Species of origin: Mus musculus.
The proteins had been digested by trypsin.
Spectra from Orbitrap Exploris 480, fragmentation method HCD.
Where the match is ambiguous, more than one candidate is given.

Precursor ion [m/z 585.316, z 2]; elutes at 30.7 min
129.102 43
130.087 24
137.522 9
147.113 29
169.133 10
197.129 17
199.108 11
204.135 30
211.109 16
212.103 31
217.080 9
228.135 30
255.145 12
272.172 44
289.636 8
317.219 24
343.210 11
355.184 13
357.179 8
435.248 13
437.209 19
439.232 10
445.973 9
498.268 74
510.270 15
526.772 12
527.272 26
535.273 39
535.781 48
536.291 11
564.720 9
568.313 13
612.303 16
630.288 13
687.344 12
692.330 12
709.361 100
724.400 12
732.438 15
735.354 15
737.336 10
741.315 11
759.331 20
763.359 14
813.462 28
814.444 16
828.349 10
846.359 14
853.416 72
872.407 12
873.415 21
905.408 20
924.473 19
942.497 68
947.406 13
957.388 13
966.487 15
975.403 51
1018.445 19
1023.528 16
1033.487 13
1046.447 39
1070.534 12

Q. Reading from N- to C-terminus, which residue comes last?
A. K = lysine.

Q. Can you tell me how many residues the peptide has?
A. It has 11 residues.

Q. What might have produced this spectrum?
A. VQEARPGDLGK (prob. 99%)

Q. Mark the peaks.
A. 129.102 y1-18; 130.087 y1-17; 147.113 y1; 204.135 y2; 211.109 b2-17; 228.135 b2; 317.219 y3; 357.179 b3; 527.272 y10-17^2+; 535.781 y10^2+; 568.313 y6-18; 813.462 y8; 853.416 b8; 942.497 y9; 1023.528 b10
Further peaks fit a co-eluting peptide: ESRAEGESEAPNPEPR, 3+, precursor 585.60. Ions: 272.172 y2; 498.268 y4; 630.288 b6; 709.361 y6; 759.331 b7; 846.359 b8; 975.403 b9; 1046.447 b10